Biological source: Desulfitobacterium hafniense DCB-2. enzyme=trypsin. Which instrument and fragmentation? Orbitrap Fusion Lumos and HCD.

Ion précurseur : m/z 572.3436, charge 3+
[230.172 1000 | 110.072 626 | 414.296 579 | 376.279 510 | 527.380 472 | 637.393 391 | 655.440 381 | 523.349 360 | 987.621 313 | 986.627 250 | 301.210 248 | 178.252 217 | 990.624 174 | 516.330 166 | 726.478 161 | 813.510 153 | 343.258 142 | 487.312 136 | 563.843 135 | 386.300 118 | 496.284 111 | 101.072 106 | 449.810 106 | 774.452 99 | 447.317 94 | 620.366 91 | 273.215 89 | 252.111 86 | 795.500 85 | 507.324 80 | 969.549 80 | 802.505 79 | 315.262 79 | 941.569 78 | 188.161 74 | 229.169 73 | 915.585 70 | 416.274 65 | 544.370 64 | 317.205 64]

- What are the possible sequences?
  [+229.1629]-AIIQASQHNFK[+229.1629]
Estimated probability: 0.99

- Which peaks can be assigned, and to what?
  immonium Q at 101.072 | immonium H at 110.072 | intact tag at 230.172 | internal HN at 252.111 | a1 at 273.215 | b1 at 301.210 | y1 at 376.279 | a2 at 386.300 | b2 at 414.296 | y2 at 523.349 | b3 at 527.380 | y3-NH3 at 620.366 | y3 at 637.393 | b4 at 655.440 | b5 at 726.478 | y4 at 774.452 | b6-H2O at 795.500 | b6 at 813.510 | b7 at 941.569